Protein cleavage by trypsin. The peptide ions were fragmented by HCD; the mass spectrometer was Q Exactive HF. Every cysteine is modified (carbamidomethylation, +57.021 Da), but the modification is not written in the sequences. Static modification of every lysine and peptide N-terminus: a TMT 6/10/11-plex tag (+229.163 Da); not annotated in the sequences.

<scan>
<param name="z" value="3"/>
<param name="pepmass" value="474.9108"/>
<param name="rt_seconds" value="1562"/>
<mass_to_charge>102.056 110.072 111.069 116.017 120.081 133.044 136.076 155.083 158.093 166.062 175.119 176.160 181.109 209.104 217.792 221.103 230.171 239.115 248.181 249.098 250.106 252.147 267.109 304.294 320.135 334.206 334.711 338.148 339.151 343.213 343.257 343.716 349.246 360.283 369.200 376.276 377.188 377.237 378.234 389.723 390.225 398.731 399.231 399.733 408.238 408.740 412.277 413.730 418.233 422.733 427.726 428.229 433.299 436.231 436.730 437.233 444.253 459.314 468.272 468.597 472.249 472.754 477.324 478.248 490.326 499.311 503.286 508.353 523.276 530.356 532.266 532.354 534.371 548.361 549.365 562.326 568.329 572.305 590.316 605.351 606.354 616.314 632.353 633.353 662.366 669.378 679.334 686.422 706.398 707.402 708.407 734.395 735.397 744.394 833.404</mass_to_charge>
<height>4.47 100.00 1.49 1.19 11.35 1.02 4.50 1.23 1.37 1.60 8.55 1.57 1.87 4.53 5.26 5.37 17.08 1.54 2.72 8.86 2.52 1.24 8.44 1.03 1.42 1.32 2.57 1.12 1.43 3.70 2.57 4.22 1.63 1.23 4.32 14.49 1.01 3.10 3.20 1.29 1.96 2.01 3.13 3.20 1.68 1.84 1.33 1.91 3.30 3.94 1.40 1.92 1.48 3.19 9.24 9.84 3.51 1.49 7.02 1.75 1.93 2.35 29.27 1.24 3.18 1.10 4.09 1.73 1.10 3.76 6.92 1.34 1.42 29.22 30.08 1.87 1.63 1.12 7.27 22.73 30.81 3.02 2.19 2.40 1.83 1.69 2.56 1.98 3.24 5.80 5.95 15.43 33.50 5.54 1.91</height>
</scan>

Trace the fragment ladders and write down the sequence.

From precursor m/z 474.9108 and charge 3+, the neutral mass comes to 1421.711 Da.

y ladder as read from the C-terminus, with water plus a proton (19.018) as the base:
y1 175.119: +156.101 = R
y3 369.200: +194.081 = tentatively G + H, order unknown
y4 532.266: +163.066 = Y
y5 679.334: +147.068 = F
y7 833.404: +154.070 = tentatively G + P, order unknown
Intact peptide (MH+) less the final y ion: 589.31 = a stretch of undetermined residues

b ladder, starting at 1.007 for a proton, read from the N-terminus:
b1 343.257: +342.250 = L/I with the terminal +229.16
b2 503.286: +160.029 = C(+57.02)
b3 590.316: +87.030 = S
b5 744.394: +154.078 = tentatively G + P, order unknown

That gives LCS[154.078]FY[194.081]R; these steps do not settle the rest. L stands for leucine or isoleucine, which have the same mass.

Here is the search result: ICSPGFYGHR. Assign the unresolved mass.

- PG: calculated 154.074, observed 154.078
- GH: calculated 194.080, observed 194.081
Whole peptide: calculated 1421.708 Da, measured 1421.711.

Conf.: 99%
Peak annotations:
110.072: imm H
230.171: tag ion
120.081: imm F
175.119: y1
590.316: b3
532.266: y4
744.394: b5
136.076: imm Y
369.200: y3
503.286: b2
343.257: b1
679.334: y5
833.404: y7
562.326: a3
158.093: y1-NH3
572.305: b3-H2O
133.044: imm C(cam)